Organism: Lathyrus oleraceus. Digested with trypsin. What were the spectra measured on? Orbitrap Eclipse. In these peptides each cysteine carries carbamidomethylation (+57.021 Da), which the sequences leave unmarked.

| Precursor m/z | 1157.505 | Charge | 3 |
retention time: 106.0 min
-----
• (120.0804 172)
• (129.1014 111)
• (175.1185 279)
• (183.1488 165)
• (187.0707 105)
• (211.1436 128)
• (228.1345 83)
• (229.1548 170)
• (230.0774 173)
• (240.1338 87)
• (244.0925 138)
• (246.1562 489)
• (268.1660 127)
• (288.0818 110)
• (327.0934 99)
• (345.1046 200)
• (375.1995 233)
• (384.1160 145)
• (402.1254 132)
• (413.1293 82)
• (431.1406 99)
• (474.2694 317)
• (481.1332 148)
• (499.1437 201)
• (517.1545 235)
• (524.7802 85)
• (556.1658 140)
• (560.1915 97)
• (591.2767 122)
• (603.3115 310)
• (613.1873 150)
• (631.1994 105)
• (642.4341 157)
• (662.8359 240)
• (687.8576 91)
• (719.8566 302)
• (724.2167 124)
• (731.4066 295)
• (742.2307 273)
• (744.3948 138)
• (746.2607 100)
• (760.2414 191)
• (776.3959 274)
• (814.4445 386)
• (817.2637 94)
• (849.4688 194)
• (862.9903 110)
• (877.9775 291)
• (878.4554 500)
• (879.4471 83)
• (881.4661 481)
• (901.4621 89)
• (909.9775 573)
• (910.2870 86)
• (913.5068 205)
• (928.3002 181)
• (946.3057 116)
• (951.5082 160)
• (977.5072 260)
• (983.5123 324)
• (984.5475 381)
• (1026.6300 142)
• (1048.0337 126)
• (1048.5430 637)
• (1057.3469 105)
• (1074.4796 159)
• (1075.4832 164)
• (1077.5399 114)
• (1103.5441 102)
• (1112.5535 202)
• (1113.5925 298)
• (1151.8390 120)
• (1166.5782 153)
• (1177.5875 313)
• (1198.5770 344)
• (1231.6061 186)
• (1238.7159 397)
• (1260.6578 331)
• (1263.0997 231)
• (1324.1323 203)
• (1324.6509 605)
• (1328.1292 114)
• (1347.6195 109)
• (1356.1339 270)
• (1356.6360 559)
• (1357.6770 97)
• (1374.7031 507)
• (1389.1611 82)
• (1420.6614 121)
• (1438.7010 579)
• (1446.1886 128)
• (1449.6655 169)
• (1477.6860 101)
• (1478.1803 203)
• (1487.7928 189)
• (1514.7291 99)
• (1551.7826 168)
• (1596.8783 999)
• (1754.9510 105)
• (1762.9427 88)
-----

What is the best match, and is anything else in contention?
* GGDDGDGGEGEEGDEEFGPLLNFEAVM[Oxidation]KEVEAR (confident)

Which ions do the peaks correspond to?
120.08 -> imm(F); 175.12 -> y(1)+; 183.15 -> int PL-CO; 187.07 -> int GE; 211.14 -> int PL; 228.13 -> int LN; 230.08 -> b(3)+; 244.09 -> int GGE; 246.16 -> y(2)+; 268.17 -> int GPL; 288.08 -> int GDD; 327.09 -> b(4)-H2O+; 345.10 -> b(4)+; 375.20 -> y(3)+; 384.12 -> b(5)-H2O+; 402.13 -> b(5)+; 431.14 -> int EEGD; 474.27 -> y(4)+; 499.14 -> b(6)-H2O+; 517.15 -> b(6)+; 524.78 -> y(9)++; 556.17 -> b(7)-H2O+; 603.31 -> y(5)+; 613.19 -> b(8)-H2O+; 631.20 -> b(8)+; 662.84 -> y(11)++; 687.86 -> y(12)-CH4SO++; 719.86 -> y(12)++; 731.41 -> y(6)+; 742.23 -> b(9)-H2O+; 744.39 -> y(13)-CH4SO++; 760.24 -> b(9)+; 776.40 -> y(13)++; 814.44 -> y(7)-CH4SO+; 817.26 -> b(10)+; 849.47 -> y(15)-CH4SO++; 877.98 -> y(16)-CH4SO++; 881.47 -> y(15)++; 901.46 -> y(16)-NH3++; 909.98 -> y(16)++; 913.51 -> y(8)-CH4SO+; 928.30 -> b(11)-H2O+; 946.31 -> b(11)+; 951.51 -> y(17)-CH4SO++; 977.51 -> y(8)+; 983.51 -> y(17)++; 984.55 -> y(9)-CH4SO+; 1048.03 -> y(18)++; 1048.54 -> y(9)+; 1057.35 -> b(12)-H2O+; 1103.54 -> y(19)-H2O++; 1112.55 -> y(19)++; 1113.59 -> y(10)-CH4SO+; 1151.84 -> p-NH3+++; 1166.58 -> y(21)-CH4SO++; 1177.59 -> y(10)+; 1198.58 -> y(21)++; 1260.66 -> y(11)-CH4SO+; 1263.10 -> y(22)++; 1324.13 -> y(24)-CH4SO++; 1324.65 -> y(11)+; 1347.62 -> y(24)-NH3++; 1356.13 -> y(24)++; 1356.64 -> y(24)++ 13C; 1374.70 -> y(12)-CH4SO+; 1420.66 -> y(25)++; 1438.70 -> y(12)+; 1477.69 -> y(27)++; 1478.18 -> y(27)++ 13C; 1487.79 -> y(13)-CH4SO+; 1551.78 -> y(13)+; 1754.95 -> y(16)-CH4SO+
Apparently also in the isolation window: YALNEKPFNPDVVADLIQLR [z=2] - 591.28 -> b(5)+; 642.43 -> y(5)+; 1026.63 -> y(9)+; 1077.54 -> b(9)+; 1238.72 -> y(11)+; 1596.88 -> y(14)+